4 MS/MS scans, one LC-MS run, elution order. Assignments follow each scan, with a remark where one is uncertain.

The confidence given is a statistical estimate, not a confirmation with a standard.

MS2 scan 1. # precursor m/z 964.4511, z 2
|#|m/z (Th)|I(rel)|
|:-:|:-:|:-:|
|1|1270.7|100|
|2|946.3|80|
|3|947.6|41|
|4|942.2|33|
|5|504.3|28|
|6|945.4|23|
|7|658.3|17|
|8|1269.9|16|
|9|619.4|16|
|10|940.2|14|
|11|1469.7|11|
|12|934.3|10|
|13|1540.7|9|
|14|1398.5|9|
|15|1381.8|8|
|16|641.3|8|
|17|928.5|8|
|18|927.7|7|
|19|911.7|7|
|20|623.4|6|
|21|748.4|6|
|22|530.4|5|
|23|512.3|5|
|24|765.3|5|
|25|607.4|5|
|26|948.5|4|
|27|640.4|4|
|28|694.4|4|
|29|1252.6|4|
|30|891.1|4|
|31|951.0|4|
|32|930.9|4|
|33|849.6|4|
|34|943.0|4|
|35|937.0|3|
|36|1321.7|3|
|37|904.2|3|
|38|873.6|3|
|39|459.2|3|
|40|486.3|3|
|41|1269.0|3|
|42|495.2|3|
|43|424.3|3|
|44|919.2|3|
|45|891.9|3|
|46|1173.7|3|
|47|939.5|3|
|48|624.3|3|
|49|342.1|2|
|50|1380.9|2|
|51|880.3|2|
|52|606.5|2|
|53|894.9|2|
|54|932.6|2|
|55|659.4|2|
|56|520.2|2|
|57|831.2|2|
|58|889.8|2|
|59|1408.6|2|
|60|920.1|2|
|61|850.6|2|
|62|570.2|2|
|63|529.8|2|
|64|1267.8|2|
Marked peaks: 1173.7 y12, 1270.7 y13 +P, 1398.5 y14 +Q, 1469.7 y15 +A, 1540.7 y16 +A, 459.2 b5, 530.4 b6 +A, 658.3 b7 +Q, 1252.6 y13-H2O, 1381.8 y14-NH3, 512.3 b6-H2O, 640.4 b7-H2O, 641.3 b7-NH3, 659.4 b7 isotope
Top hit: SSNVAAQPSLSDASSGSNDK(+6.02)
Chance of being right: 0.90
Calculated monoisotopic mass: 1926.8862 Da
Backbone bonds with an ion: 5 of 19
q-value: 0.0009
From protein: Guanine nucleotide-binding protein alpha-2 subunit (GPA2, P10823)
Species: Saccharomyces cerevisiae

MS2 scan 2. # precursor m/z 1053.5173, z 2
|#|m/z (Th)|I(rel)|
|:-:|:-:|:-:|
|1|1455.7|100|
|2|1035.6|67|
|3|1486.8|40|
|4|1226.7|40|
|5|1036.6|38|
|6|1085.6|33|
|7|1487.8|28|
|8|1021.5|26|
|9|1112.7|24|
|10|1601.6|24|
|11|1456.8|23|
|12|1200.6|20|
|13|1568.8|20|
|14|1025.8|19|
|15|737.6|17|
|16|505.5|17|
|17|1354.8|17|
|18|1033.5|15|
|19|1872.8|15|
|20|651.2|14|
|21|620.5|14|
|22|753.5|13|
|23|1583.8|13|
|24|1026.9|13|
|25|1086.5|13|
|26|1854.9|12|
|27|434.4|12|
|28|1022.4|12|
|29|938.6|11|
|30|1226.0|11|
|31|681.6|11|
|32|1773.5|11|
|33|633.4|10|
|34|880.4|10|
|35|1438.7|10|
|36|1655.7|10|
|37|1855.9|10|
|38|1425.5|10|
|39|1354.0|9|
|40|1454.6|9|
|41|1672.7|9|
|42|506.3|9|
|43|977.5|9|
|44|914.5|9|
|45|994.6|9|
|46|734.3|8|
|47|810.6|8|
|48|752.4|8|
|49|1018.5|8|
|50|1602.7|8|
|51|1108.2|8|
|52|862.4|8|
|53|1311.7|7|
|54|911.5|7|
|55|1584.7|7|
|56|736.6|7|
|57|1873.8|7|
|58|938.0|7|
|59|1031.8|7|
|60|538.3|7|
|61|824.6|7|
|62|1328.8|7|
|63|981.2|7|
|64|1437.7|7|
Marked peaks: 681.6 y7, 810.6 y8 +E, 911.5 y9 +T, 1025.8 y10 +N, 1112.7 y11 +S, 1226.7 y12 +N, 1354.8 y13 +Q, 1455.7 y14 +T, 1568.8 y15 +I, 914.5 y18^2 +TSA, 538.3 b5, 651.2 b6 +I, 752.4 b7 +T, 880.4 b8 +Q, 994.6 b9 +N, 1425.5 b13, 1437.7 y14-H2O, 1438.7 y14-NH3, 633.4 b6-H2O, 734.3 b7-H2O, 862.4 b8-H2O, 977.5 b9-NH3, 1026.9 y10 isotope, 1456.8 y14 isotope
Top hit: YDTSAITQNSNTEGLATVSK(+6.02)
Chance of being right: 0.99
Calculated monoisotopic mass: 2105.0220 Da
Backbone bonds with an ion: 10 of 19
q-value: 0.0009
From protein: Myosin-4 (MYO4, P32492)
Species: Saccharomyces cerevisiae

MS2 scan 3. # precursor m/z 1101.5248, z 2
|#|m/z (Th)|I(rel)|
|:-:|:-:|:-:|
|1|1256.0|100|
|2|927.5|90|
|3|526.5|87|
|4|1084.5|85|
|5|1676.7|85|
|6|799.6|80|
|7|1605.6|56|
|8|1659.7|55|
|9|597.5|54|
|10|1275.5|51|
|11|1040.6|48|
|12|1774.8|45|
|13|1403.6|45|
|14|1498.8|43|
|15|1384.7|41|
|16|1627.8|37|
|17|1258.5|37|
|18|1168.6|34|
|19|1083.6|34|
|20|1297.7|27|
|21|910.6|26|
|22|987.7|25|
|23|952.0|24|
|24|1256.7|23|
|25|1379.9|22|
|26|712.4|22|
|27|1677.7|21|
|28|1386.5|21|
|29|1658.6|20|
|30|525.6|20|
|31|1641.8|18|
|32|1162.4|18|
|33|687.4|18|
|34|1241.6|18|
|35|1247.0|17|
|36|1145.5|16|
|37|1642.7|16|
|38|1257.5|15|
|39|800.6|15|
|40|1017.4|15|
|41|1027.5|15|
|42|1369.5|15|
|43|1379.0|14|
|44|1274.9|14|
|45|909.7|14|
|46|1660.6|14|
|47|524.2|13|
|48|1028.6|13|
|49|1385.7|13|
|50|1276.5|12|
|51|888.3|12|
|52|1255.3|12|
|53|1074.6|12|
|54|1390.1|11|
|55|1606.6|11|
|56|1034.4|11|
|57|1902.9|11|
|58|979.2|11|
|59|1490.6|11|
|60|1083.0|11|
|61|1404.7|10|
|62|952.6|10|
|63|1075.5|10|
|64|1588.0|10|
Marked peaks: 526.5 y4, 597.5 y5 +A, 712.4 y6 +D, 799.6 y7 +S, 927.5 y8 +Q, 1040.6 y9 +I, 1168.6 y10 +Q, 1297.7 y11 +E, 1384.7 y12 +S, 1498.8 y13 +N, 1627.8 y14 +E, 1774.8 y15 +F, 1902.9 y16 +Q, 952.0 y16^2, 987.7 y17^2 +A, 1034.4 b9, 1162.4 b10 +Q, 1275.5 b11 +I, 1403.6 b12 +Q, 1490.6 b13 +S, 1605.6 b14 +D, 1676.7 b15 +A, 910.6 y8-NH3, 1017.4 b9-NH3, 1145.5 b10-NH3, 1258.5 b11-NH3, 1386.5 b12-NH3, 1658.6 b15-H2O, 1659.7 b15-NH3, 888.3 b8-NH3 or y15^2, 800.6 y7 isotope, 1276.5 b11 isotope, 1385.7 y12 isotope, 1404.7 b12 isotope, 1606.6 b14 isotope, 1660.6 b15-NH3 isotope, 1677.7 b15 isotope
Top hit: NNAQFENSEQIQSDAPYLK(+6.02)
Chance of being right: 0.99
Calculated monoisotopic mass: 2201.0332 Da
Backbone bonds with an ion: 14 of 18
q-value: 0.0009
From protein: Uncharacterized protein YGL082W (YGL082W, P53155)
Species: Saccharomyces cerevisiae

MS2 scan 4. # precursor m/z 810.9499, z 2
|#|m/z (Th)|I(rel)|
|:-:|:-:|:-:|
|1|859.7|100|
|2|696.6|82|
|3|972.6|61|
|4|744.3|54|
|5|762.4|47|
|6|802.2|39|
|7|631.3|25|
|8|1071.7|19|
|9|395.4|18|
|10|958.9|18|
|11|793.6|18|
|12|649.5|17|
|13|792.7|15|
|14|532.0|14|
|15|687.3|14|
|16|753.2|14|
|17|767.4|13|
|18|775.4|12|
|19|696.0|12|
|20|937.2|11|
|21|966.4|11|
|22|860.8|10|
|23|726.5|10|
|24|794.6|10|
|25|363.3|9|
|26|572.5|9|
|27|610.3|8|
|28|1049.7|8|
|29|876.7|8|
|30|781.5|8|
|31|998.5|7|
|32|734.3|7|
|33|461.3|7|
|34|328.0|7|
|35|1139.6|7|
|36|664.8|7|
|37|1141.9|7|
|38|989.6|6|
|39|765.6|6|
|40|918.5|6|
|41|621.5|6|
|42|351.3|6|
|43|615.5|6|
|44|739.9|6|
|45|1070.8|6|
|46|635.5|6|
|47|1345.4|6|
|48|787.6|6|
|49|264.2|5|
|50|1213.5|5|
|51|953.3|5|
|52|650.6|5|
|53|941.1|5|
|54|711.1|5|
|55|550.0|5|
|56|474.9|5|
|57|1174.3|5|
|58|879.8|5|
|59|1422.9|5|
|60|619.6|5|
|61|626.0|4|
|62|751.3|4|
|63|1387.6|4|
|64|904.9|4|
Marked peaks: 859.7 y9, 972.6 y10 +I, 1071.7 y11 +V, 610.3 y12^2 +F, 696.0 y14^2 +DG, 649.5 b6, 328.0 b3-H2O, 631.3 b6-H2O, 744.3 b7-H2O, 621.5 a6, 734.3 a7, 762.4 b7 or y8, 802.2 parent-H2O^2, 650.6 b6 isotope, 860.8 y9 isotope
Top hit: TEDGFVIPALPAAVSK(+6.02)
Chance of being right: 0.45
Other possibilities: other [0.55]

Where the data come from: The material is from Saccharomyces cerevisiae. Digest: trypsin. Instrument used: LTQ Orbitrap. Fragment masses are of low resolution, good to about 0.5 m/z.